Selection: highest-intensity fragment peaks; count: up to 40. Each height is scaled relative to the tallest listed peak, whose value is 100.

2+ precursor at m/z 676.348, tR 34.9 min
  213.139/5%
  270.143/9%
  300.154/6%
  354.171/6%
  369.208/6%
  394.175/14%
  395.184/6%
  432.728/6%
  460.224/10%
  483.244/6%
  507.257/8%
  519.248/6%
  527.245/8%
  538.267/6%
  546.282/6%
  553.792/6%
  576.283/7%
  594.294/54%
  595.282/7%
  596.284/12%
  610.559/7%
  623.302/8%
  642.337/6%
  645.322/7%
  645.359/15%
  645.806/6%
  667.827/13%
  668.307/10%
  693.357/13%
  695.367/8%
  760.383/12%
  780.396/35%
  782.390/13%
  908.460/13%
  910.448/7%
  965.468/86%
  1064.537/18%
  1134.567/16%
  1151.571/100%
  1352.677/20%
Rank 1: TVSVGQSVSLSC[Carbamidomethyl]K, probability 0.99
Theoretical neutral mass: 1350.6813 Da; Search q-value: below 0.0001; Measured neutral mass: 1350.681 Da
Peak assignments:
- y11, 1151.571
- y9, 965.468
- y5, 594.294
- y7, 780.396
- y10, 1064.537
- y11-NH3, 1134.567
- y3, 394.175
- parent-NH3²⁺, 667.827
- y8, 908.460
- y6, 693.357
- b3-H2O, 270.143
- y4, 507.257
- y11²⁺, 576.283
- b4-H2O, 369.208
- y9²⁺, 483.244

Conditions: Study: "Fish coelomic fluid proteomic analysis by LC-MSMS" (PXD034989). Proteins were subjected to digestion with trypsin. Instrument for these spectra: timsTOF Pro.